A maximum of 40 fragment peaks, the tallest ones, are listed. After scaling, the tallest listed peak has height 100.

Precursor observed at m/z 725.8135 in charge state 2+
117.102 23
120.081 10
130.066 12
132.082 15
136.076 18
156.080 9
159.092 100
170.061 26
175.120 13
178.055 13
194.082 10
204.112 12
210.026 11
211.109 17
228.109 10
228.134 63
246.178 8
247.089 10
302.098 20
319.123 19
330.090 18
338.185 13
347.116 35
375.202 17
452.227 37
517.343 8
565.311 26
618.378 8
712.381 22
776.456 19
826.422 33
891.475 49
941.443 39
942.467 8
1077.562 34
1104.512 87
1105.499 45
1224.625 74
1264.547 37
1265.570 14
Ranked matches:
1. WC[+57.0215]YDNFINYR, 99%
Mods: carbamidomethylation on C2
Elemental formula: C67H87N17O18S
Theoretical neutral mass: 1449.6136 Da
Intensity explained: 55%
Neutral mass: 1449.612 Da
Peptide ends: one end was not made by the enzyme
Stretches of unproven order: none
Assignments:
117.102 23 ?
120.081 10 Imm-F
130.066 12 ?
132.082 15 ?
136.076 18 Imm-Y
156.080 9 ?
159.092 100 Imm-W
170.061 26 ?
175.120 13 y1
178.055 13 ?
194.082 10 ?
204.112 12 ?
210.026 11 ?
211.109 17 ?
228.109 10 ?
228.134 63 internal IN
246.178 8 ?
247.089 10 ?
302.098 20 ?
319.123 19 a2
330.090 18 ?
338.185 13 y2
347.116 35 b2
375.202 17 internal NFI
452.227 37 y3
517.343 8 ?
565.311 26 y4
618.378 8 ?
712.381 22 y5
776.456 19 ?
826.422 33 y6
891.475 49 ?
941.443 39 y7
942.467 8 ?
1077.562 34 ?
1104.512 87 y8
1105.499 45 ?
1224.625 74 ?
1264.547 37 y9
1265.570 14 ?

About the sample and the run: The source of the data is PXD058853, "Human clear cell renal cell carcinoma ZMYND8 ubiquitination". The material is from Homo sapiens. Experimental condition: strain: HEK293T; material: cell lysate immunoprecipitate; genotype: overexpression of tagged ZMYND8, ubiquitin and SPOP. Proteins were proteolysed with trypsin. Tandem mass spectra were obtained on LTQ Orbitrap Elite. Fragment m/z values are singly charged equivalents where a charge could be assigned, and as recorded otherwise.